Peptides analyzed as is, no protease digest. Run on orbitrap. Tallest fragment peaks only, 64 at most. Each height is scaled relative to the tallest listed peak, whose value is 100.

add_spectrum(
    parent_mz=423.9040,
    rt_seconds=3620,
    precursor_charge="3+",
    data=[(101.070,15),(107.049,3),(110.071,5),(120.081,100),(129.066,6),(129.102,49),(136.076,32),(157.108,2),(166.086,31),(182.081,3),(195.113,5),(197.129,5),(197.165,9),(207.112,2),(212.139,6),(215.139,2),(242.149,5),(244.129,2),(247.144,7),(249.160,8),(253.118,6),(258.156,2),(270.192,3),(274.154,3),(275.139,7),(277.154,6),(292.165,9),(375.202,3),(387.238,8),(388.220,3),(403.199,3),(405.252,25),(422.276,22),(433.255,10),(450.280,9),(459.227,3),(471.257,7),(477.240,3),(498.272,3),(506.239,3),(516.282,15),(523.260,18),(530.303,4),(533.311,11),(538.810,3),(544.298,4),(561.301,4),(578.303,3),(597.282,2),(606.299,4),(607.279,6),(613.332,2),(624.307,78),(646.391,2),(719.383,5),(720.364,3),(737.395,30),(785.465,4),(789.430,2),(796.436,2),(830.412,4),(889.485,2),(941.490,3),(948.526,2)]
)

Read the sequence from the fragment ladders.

Taking the precursor at m/z 423.9040 with its charge of 3+, we get a neutral mass of 1268.690 Da.

y ions: C-terminus first, starting mass water plus a proton (19.018):
y1 166.086: +147.068 = F
y2 253.118: +87.032 = S
y4 523.260: +270.142 = a gap, perhaps N + R
y5 624.307: +101.047 = T
y6 737.395: +113.088 = L/I
From the last y ion up to MH+: 532.30 = residues not identified by this step

From a start of one proton (1.007), the b ions read from the N-terminal end:
b2 292.165: +291.158 = a gap, perhaps K + Y
b3 405.252: +113.087 = L/I
b4 533.311: +128.059 = Q
b5 646.391: +113.080 = L/I

Sequence with mass gaps: <gap 291.158>LQLT<gap 270.142>SF. L stands for leucine or isoleucine, which have the same mass.

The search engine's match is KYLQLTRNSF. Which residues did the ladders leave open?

291.158 Da is KY, whose residues add up to 291.158.
270.142 Da is RN, whose residues add up to 270.144.
Total: 1268.688 Da calculated, 1268.690 Da from the precursor.

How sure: 99%
Assigned peaks:
101.070: immonium Q
120.081: immonium F
136.076: immonium Y
166.086: y1
197.129: internal LT-H2O
215.139: internal LT
242.149: internal LQ
249.160: internal YL-CO
253.118: y2
258.156: b4-H2O^2
274.154: b2-H2O
275.139: b2-NH3
277.154: internal YL
292.165: b2
387.238: b3-H2O
388.220: b3-NH3
405.252: b3
506.239: y4-NH3
516.282: b4-NH3
523.260: y4
533.311: b4
544.298: b9-NH3^2
606.299: y5-H2O
607.279: y5-NH3
624.307: y5
646.391: b5
719.383: y6-H2O
720.364: y6-NH3
737.395: y6